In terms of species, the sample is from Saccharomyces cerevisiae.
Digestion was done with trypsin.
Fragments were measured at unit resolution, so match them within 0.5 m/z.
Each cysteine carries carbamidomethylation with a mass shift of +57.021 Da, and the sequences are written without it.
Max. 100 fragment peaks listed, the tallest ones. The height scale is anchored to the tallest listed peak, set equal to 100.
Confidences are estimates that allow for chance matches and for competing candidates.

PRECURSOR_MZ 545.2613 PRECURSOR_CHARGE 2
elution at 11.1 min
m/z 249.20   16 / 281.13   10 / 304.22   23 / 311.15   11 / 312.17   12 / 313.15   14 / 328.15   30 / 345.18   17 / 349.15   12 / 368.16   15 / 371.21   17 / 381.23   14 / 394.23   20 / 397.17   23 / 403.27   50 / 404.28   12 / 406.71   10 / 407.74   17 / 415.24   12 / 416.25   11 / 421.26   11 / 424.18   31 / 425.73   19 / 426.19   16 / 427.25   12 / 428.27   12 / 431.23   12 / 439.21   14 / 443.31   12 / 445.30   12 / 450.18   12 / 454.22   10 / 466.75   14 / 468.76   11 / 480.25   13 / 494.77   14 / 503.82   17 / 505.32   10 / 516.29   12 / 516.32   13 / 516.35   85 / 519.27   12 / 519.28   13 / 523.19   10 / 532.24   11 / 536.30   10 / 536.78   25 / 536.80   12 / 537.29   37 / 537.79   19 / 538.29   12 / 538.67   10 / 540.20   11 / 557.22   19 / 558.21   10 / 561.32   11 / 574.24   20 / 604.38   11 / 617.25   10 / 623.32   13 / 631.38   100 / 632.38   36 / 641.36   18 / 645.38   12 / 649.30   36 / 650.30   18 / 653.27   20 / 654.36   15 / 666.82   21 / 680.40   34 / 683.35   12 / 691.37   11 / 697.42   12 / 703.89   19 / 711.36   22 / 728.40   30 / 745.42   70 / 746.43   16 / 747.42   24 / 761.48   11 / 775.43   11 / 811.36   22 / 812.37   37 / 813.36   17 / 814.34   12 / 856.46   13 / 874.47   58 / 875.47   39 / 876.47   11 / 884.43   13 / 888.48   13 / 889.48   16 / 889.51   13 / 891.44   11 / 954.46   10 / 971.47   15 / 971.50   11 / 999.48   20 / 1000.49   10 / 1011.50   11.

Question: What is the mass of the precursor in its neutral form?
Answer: 1088.508 Da, where the mass equals 2 times (m/z − 1.00728).

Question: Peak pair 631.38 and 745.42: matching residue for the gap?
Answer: Gap 114.04: asparagine (N), residue mass 114.04.

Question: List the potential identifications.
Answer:
#1 TNENDILDR	near certain, 99%

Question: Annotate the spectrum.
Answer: y3 403.27; y4 516.35; y5 631.38; y6 745.42; y7 874.47; b3 345.18; b5 574.24; y6-NH3 728.40; y7-H2O 856.46; y8-NH3 971.50; b3-NH3 328.15; b5-NH3 557.22; precursor-H2O++ 536.30; y3 M+1 404.28; y5 M+1 632.38; y6 M+1 746.43; y7 M+1 875.47

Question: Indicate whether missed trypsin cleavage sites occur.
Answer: No site was missed.

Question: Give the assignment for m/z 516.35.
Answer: The m/z 516.35 peak is y4, meaning the last 4 residues (ILDR), charge 1+.

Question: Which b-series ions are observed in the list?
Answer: b3 and b5.

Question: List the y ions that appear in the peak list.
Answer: y3, y4, y5, y6 and y7.